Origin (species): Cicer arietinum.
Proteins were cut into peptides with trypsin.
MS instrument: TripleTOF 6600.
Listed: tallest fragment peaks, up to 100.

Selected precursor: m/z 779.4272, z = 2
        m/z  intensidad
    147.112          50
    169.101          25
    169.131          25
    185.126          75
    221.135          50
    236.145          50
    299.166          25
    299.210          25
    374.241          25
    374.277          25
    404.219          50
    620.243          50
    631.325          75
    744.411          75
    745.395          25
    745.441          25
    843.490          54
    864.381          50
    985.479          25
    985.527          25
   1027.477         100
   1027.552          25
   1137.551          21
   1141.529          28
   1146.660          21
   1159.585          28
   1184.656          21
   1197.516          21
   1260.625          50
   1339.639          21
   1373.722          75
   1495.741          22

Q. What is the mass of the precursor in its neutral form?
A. The m/z less the proton mass (1.00728), all multiplied by 2, is 1556.840 Da.

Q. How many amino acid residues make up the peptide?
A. Peptide length = 15 residues.

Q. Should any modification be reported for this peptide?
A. No reportable modification.

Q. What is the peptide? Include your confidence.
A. IALTDNSVIEQGLGK
Assignment confidence: 0.99

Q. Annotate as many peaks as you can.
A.
m/z 147.11: y1
m/z 185.13: b2
m/z 299.17: internal QGL
m/z 374.24: y4
m/z 631.33: y6
m/z 744.41: y7
m/z 843.49: y8
m/z 1027.55: y10-17
m/z 1159.59: y11
m/z 1260.63: y12
m/z 1373.72: y13

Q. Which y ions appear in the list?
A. y1, y4, y6, y7, y8, y11, y12 and y13.

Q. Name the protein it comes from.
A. 60S ribosomal protein L7-2 (LOC101492681, A0A1S2YME2), residues 162 to 176.